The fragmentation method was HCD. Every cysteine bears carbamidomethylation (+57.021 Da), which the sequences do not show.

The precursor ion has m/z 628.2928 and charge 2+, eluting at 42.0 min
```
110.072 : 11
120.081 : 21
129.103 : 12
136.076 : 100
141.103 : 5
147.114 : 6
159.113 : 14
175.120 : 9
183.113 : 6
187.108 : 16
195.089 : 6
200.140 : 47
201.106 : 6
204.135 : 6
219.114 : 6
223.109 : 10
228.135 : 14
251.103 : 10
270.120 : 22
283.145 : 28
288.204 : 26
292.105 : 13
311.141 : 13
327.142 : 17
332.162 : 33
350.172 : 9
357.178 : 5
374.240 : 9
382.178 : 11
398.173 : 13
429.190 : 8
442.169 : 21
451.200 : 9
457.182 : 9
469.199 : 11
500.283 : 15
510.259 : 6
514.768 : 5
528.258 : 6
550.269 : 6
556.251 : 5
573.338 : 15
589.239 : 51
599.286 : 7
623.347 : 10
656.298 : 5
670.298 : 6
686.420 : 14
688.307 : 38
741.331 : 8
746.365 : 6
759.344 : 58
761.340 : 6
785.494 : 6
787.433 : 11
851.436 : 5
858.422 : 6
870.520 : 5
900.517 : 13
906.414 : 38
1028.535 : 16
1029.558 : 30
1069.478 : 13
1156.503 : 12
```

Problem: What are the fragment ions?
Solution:
270.120: y3 +HGG
327.142: y4 +G
442.169: y5 +D
589.239: y6 +F
688.307: y7 +V
759.344: y8 +A
906.414: y9 +F
1069.478: y10 +Y
1156.503: y11 +S
187.108: b2 +VS
350.172: b3 +Y
670.298: y7-18
741.331: y8-18
332.162: b3-18
550.269: b5-18
159.113: a2
195.089: internal GH
219.114: internal FA
223.109: internal SY-28
251.103: internal SY
283.145: internal YF-28
311.141: internal YF
382.178: internal YFA
398.173: internal SYF
457.182: internal FDGH
110.072: imm H
120.081: imm F
136.076: imm Y

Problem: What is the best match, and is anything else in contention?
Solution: VSYFAVFDGHGG (prob. 0.99)

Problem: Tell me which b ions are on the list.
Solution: b2 and b3.

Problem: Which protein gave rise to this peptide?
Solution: Integrin-linked kinase-associated serine/threonine phosphatase 2C (ILKAP, Q9H0C8), residues 145 to 156.

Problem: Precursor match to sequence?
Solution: The theoretical value, m/z 628.2907, yields a relative error of +3.3 ppm.